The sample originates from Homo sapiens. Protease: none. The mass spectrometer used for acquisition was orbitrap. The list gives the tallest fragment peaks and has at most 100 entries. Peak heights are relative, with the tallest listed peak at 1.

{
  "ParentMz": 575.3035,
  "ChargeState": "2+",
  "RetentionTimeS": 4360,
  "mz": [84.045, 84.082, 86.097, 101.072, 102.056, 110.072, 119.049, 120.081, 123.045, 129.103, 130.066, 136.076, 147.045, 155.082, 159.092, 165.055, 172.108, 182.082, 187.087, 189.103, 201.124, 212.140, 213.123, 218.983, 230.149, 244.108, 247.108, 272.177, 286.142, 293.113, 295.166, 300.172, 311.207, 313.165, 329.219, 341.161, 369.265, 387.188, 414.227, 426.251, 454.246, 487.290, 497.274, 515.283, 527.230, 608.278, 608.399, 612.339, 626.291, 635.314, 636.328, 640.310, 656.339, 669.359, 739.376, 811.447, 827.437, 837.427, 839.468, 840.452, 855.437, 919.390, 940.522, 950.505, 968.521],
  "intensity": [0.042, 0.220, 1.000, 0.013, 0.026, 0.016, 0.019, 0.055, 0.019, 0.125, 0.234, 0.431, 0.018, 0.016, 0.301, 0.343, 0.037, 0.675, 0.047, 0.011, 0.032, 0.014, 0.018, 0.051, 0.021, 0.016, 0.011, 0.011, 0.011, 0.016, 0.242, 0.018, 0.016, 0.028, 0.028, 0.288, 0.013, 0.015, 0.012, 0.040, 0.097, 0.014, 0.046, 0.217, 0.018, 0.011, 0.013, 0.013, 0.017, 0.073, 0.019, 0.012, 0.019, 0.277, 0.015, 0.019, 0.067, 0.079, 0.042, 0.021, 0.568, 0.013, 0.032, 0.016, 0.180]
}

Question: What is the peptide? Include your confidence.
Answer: KTVGEPGWLY
P(correct): 99%

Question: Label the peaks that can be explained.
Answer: 84.045 Imm-E-H2O, 84.082 Imm-K-NH3, 86.097 Imm-L/I, 102.056 Imm-E, 136.076 Imm-Y, 155.082 internal PG, 159.092 Imm-W, 182.082 y(1), 201.124 internal TV, 212.140 b(2)-H2O, 213.123 b(2)-NH3, 230.149 b(2), 244.108 internal GW, 272.177 internal WL-CO, 286.142 internal VGE, 295.166 y(2), 300.172 internal WL, 311.207 b(3)-H2O, 329.219 b(3), 341.161 internal PGW, 387.188 internal TVGE, 454.246 internal PGWL, 487.290 a(5), 497.274 b(5)-H2O, 515.283 b(5), 612.339 b(6), 635.314 y(5), 669.359 b(7), 827.437 a(8), 837.427 b(8)-H2O, 855.437 b(8), 940.522 a(9), 950.505 b(9)-H2O, 968.521 b(9)

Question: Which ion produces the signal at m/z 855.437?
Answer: The peak at m/z 855.437 is b(8): the first 8 residues (KTVGEPGW), charge 1+.

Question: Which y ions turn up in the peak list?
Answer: y1, y2 and y5.